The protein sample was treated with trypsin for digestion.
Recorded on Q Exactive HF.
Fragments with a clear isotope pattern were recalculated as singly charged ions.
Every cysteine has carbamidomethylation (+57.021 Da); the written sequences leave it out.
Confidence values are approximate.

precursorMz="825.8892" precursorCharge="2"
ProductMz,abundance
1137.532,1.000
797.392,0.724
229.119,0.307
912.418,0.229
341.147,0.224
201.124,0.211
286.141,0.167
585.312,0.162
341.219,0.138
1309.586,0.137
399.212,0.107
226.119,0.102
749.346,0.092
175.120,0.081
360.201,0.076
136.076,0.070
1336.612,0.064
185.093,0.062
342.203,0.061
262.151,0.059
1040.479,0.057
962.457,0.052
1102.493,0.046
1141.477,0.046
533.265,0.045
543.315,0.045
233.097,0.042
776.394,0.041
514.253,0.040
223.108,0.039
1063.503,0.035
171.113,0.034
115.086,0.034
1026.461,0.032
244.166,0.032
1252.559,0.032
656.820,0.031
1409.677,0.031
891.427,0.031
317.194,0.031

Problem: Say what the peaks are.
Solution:
175.120 → y1 +R
262.151 → y2 +S
399.212 → y3 +H
585.312 → y5 +SV
797.392 → y7 +PD
912.418 → y8 +D
1040.479 → y9 +Q
1137.532 → y10 +P
1309.586 → y12 +GD
229.119 → b2 +DL
342.203 → b3 +L
514.253 → b5 +GD
201.124 → a2
171.113 → int(LG)
226.119 → int(PQ)
286.141 → int(LGD)
341.147 → int(DPQ)

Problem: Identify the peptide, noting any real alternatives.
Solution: {"DLLGDPQDPDSVHSR": "99%"}

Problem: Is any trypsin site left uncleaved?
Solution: Missed sites: 0.